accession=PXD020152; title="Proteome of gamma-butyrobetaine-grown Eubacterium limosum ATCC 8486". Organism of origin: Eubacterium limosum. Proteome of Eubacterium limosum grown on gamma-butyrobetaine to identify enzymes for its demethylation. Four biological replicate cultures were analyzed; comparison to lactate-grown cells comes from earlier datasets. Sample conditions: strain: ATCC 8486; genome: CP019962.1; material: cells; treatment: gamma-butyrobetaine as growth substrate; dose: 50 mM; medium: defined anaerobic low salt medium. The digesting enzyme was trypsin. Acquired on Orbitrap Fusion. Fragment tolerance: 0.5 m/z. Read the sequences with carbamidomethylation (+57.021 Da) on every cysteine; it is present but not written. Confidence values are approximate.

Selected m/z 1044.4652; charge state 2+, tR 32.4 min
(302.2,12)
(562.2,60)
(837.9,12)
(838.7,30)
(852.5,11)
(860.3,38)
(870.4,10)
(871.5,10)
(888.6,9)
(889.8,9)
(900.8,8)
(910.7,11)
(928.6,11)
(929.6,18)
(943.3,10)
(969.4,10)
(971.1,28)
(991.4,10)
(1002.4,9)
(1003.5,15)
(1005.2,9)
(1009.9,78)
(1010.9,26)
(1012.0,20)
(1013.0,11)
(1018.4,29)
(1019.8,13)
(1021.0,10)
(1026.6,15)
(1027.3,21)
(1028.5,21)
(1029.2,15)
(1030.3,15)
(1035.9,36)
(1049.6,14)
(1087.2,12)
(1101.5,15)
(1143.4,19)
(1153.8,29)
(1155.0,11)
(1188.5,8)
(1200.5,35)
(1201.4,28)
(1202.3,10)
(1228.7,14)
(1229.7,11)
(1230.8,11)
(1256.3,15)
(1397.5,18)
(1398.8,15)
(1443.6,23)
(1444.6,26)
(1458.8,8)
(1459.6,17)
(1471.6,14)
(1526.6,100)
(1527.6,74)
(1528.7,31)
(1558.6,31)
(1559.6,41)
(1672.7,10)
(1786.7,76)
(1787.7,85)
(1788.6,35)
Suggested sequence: TESVIDGWGDTHVEPYPGE
Probability correct: 99%
Competing matches: none
PTMs: none; Theoretical neutral mass: 2086.9120 Da; Explained intensity: 45%; Measured neutral mass: 2086.916 Da; Order not shown by the fragments: T1-E2, S3-I5, G7-W8, D10-V13, P15-Y16, P17-G18
Peak labels:
| m/z | ion |
|---|---|
| 302.2 | y3 |
| 562.2 | y5 |
| 860.3 | a8 |
| 870.4 | b8-H2O |
| 888.6 | b8 |
| 929.6 | y17²⁺ |
| 971.1 | b18²⁺ |
| 1143.4 | y10 |
| 1200.5 | y11 |
| 1201.4 | y11 13C |
| 1397.5 | b13 |
| 1443.6 | y13 |
| 1526.6 | b14 |
| 1527.6 | b14 13C |
| 1558.6 | y14 |
| 1786.7 | b16 |
| 1787.7 | b16 13C |